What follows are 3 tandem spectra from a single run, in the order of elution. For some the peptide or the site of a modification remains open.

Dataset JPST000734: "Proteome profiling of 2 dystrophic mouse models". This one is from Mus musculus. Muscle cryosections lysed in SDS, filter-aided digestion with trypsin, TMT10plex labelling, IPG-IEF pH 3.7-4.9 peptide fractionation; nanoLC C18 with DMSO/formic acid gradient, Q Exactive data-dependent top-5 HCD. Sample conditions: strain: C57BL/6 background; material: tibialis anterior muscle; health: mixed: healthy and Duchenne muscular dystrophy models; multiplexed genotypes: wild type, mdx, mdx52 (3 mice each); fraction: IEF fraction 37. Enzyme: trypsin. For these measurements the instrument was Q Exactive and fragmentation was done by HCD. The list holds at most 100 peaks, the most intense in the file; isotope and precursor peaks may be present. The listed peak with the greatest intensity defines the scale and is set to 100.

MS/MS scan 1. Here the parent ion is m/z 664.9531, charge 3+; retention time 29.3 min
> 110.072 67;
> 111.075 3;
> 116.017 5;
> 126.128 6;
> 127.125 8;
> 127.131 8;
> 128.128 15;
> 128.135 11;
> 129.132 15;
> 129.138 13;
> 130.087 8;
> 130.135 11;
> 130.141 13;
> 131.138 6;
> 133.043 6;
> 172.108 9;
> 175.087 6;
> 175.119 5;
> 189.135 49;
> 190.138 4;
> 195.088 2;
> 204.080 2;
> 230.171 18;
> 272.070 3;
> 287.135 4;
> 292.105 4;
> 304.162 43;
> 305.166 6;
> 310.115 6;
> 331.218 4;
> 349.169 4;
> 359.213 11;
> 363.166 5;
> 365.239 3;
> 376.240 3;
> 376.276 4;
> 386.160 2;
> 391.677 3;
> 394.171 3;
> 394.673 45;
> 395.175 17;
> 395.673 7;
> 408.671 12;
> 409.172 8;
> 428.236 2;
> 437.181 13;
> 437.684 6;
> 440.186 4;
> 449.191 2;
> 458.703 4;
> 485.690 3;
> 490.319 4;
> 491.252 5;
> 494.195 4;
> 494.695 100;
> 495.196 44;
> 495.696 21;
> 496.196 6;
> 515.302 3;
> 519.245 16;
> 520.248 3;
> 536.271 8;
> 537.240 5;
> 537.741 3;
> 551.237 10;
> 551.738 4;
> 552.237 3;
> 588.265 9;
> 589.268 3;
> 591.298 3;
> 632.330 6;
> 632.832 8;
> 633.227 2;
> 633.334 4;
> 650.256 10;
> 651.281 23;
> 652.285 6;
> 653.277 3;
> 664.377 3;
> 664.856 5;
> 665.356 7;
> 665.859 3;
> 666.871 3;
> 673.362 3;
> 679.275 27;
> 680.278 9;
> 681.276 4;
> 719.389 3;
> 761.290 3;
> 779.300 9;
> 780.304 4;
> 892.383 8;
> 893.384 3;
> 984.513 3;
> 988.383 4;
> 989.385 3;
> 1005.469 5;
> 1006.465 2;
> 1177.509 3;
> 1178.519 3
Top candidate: [+229.1629]-EC[+57.0215]C[+57.0215]HGDLLEC[+57.0215]ADD[+14.0157]R 0.50; else [+229.1629]-EC[+57.0215]C[+57.0215]HGDLLEC[+57.0215]ADDR[+14.0157] 0.35
Measured neutral mass: 1991.837 Da
Fragment annotation (top candidate): 110.072 is imm H | 111.075 is imm H 13C | 126.128 is tag reporter | 127.125 is tag reporter | 127.131 is tag reporter | 128.128 is tag reporter | 128.135 is tag reporter | 129.132 is tag reporter | 129.138 is tag reporter | 130.135 is tag reporter | 130.141 is tag reporter | 131.138 is tag reporter | 133.043 is imm C(cam) | 175.119 is y1 | 195.088 is int(HG) | 230.171 is tag ion | 287.135 is y2-NH3 | 304.162 is y2 | 305.166 is y2 13C | 310.115 is int(HGD) | 331.218 is a1 | 359.213 is b1 | 408.671 is b4(2+) | 409.172 is b4(2+) 13C | 437.181 is b5(2+) | 437.684 is b5(2+) 13C | 485.690 is b6-H2O(2+) | 491.252 is a2 | 494.695 is b6(2+) | 495.196 is b6(2+) 13C | 495.696 is b6(2+) 13C2 | 496.196 is b6(2+) 13C3 | 519.245 is b2 | 520.248 is b2 13C | 551.237 is b7(2+) | 551.738 is b7(2+) 13C | 552.237 is b7(2+) 13C2 | 633.227 is y5-NH3 | 650.256 is y5 | 651.281 is a3 | 652.285 is a3 13C | 679.275 is b3 | 680.278 is b3 13C | 681.276 is b3 13C2 | 761.290 is y6-H2O | 779.300 is y6 | 780.304 is y6 13C | 892.383 is y7 | 893.384 is y7 13C | 988.383 is b6 | 989.385 is b6 13C | 1005.469 is y8 | 1006.465 is y8 13C | 1177.509 is y10 | 1178.519 is y10 13C

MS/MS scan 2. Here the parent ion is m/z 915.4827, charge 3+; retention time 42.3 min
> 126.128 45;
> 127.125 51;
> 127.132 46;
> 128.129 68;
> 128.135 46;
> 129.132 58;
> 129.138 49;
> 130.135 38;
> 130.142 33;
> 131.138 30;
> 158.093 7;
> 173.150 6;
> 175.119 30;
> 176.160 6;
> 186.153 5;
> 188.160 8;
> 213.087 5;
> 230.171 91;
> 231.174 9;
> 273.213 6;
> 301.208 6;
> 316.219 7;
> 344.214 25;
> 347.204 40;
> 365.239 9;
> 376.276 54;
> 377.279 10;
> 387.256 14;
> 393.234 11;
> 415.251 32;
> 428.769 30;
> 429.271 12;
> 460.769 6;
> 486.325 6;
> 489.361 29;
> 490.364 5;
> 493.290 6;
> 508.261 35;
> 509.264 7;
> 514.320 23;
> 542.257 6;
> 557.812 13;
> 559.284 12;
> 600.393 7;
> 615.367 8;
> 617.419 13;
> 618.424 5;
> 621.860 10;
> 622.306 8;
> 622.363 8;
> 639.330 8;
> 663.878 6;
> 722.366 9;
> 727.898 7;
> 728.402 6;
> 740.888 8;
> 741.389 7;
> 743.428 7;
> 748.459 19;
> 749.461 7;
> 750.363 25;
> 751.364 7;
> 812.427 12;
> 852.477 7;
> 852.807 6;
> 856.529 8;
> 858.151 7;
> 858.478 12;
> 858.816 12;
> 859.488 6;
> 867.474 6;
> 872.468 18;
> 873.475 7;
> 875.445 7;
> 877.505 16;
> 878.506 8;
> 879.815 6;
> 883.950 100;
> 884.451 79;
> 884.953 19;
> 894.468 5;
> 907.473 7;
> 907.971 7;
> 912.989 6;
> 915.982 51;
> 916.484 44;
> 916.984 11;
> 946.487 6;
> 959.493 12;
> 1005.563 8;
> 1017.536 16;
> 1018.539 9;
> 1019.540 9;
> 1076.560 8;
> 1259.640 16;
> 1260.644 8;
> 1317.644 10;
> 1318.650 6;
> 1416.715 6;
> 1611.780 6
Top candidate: [+229.1629]-NAVTQEFGPVPDTARYYK[+100.0160]K[+229.1629] selected as M+2 0.90
Taxon: Mus musculus
Measured neutral mass: 2743.426 Da (M+2 peak)
Fragment annotation: 126.128 is tag reporter | 127.125 is tag reporter | 127.132 is tag reporter | 128.129 is tag reporter | 128.135 is tag reporter | 129.132 is tag reporter | 129.138 is tag reporter | 130.135 is tag reporter | 130.142 is tag reporter | 131.138 is tag reporter | 230.171 is tag ion | 231.174 is tag ion 13C | 316.219 is a1 | 344.214 is b1 | 376.276 is y1 | 377.279 is y1 13C | 387.256 is a2 | 415.251 is b2 | 486.325 is a3 | 514.320 is b3 | 615.367 is b4 | 743.428 is b5 | 872.468 is b6 | 873.475 is b6 13C | 1019.540 is b7 | 1076.560 is b8

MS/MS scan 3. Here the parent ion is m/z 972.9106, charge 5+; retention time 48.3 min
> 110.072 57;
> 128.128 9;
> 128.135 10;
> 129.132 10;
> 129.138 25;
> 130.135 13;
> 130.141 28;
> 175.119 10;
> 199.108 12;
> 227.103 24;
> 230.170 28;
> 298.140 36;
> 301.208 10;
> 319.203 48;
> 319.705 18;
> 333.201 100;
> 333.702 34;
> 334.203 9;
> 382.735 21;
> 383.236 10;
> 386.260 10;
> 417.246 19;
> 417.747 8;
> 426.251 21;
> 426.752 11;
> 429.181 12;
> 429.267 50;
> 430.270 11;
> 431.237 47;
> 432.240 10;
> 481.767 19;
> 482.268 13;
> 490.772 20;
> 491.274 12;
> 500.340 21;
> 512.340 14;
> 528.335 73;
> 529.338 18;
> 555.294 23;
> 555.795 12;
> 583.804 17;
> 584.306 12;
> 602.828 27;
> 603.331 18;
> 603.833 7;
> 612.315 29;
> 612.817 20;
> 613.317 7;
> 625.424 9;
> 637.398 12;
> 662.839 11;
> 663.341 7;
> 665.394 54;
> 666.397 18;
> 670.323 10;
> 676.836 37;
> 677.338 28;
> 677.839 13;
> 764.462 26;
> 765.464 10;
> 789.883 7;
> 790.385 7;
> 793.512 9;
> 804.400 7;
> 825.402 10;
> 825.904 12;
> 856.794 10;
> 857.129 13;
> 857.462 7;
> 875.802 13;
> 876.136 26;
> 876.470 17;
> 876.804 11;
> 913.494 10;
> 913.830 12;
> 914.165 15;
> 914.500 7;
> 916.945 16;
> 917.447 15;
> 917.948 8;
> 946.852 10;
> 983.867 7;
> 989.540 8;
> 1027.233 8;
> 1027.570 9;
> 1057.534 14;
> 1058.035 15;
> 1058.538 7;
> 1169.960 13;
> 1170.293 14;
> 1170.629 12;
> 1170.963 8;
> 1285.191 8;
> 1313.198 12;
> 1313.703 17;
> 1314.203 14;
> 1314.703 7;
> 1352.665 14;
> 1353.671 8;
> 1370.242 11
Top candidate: [+229.1629]-AQVHVSEEGGEPEAMLQVLGPK[+229.1629]PALPEGTEDTAK[+229.1629]EDAANR selected as M+2 0.95
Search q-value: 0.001
Taxon: Mus musculus
Measured neutral mass: 4859.517 Da (M+2 peak)
Fragment annotation: 110.072 is imm H | 128.128 is tag reporter | 128.135 is tag reporter | 129.132 is tag reporter | 129.138 is tag reporter | 130.135 is tag reporter | 130.141 is tag reporter | 175.119 is y1 | 199.108 is int(EP-CO) | 227.103 is int(EP) | 230.170 is tag ion | 298.140 is int(PEA) | 301.208 is b1 | 333.201 is b4(2+) | 333.702 is b4(2+) 13C | 334.203 is b4(2+) 13C2 | 382.735 is b5(2+) | 383.236 is b5(2+) 13C | 417.246 is b6-H2O(2+) | 417.747 is b6-H2O(2+) 13C | 426.251 is b6(2+) | 426.752 is b6(2+) 13C | 429.181 is int(PEAM) | 429.267 is b2 | 430.270 is b2 13C | 431.237 is y4 | 432.240 is y4 13C | 481.767 is b7-H2O(2+) | 482.268 is b7-H2O(2+) 13C | 490.772 is b7(2+) | 491.274 is b7(2+) 13C | 500.340 is a3 | 512.340 is int(GPK[+229.1629]) | 528.335 is b3 | 529.338 is b3 13C | 555.294 is b8(2+) | 555.795 is b8(2+) 13C | 583.804 is b9(2+) | 584.306 is b9(2+) 13C | 602.828 is y9(2+) | 603.331 is y9(2+) 13C | 603.833 is y9(2+) 13C2 | 612.315 is b10(2+) | 612.817 is b10(2+) 13C | 613.317 is b10(2+) 13C2 | 625.424 is int(LGPK[+229.1629]) | 637.398 is a4 | 665.394 is b4 | 666.397 is b4 13C | 670.323 is int(PEAMLQ) | 676.836 is b11(2+) | 677.338 is b11(2+) 13C | 677.839 is b11(2+) 13C2 | 764.462 is b5 | 765.464 is b5 13C | 789.883 is b13(2+) | 790.385 is b13(2+) 13C | 825.402 is b14(2+) | 825.904 is b14(2+) 13C | 856.794 is y20(3+) | 857.129 is y20(3+) 13C | 857.462 is y20(3+) 13C2 | 875.802 is y21(3+) | 876.136 is y21(3+) 13C | 876.470 is y21(3+) 13C2 | 876.804 is y21(3+) 13C3 | 913.494 is y22(3+) | 913.830 is y22(3+) 13C | 914.165 is y22(3+) 13C2 | 914.500 is y22(3+) 13C3 | 916.945 is y15(2+) | 917.447 is y15(2+) 13C | 917.948 is y15(2+) 13C2 | 1057.534 is y18(2+) | 1058.035 is y18(2+) 13C | 1058.538 is y18(2+) 13C2 | 1313.198 is y21(2+) | 1313.703 is y21(2+) 13C | 1314.203 is y21(2+) 13C2 | 1314.703 is y21(2+) 13C3 | 1352.665 is b11 | 1353.671 is b11 13C